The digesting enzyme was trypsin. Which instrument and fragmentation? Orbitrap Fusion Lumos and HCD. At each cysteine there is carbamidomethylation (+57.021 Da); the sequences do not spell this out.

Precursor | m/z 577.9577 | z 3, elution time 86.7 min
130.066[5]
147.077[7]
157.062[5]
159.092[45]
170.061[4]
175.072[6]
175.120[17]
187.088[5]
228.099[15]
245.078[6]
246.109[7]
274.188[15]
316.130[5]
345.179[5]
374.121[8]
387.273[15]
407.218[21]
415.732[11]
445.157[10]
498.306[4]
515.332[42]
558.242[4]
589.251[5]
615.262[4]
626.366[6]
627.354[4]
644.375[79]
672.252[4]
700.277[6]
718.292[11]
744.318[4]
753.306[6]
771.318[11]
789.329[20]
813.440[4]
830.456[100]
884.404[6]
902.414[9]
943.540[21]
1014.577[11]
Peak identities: 175.120: y1 +R, 274.188: y2 +V, 387.273: y3 +L, 515.332: y4 +Q, 644.375: y5 +E, 830.456: y6 +W, 415.732: y6 2+, 943.540: y7 +L, 1014.577: y8 +A, 175.072: b2 +SS, 246.109: b3 +A, 345.179: b4 +V, 589.251: b6 +DE, 718.292: b7 +E, 789.329: b8 +A, 902.414: b9 +L, 498.306: y4-NH3, 626.366: y5-H2O, 627.354: y5-NH3, 407.218: y6-NH3 2+, 157.062: b2-H2O, 228.099: b3-H2O, 700.277: b7-H2O, 771.318: b8-H2O, 884.404: b9-H2O, 147.077: a2, 245.078: internal DE, 316.130: internal WE, 374.121: internal DEE, 445.157: internal DEEA, 159.092: imm(W)
First choice: SSAVDEEALWEQLVR
Match confidence: 99%
Other candidates: n/a
Modified residues: none
Chemical formula: C75H118N20O27
Cleavages seen: 12 of 14
Stretches of unproven order: D5-E6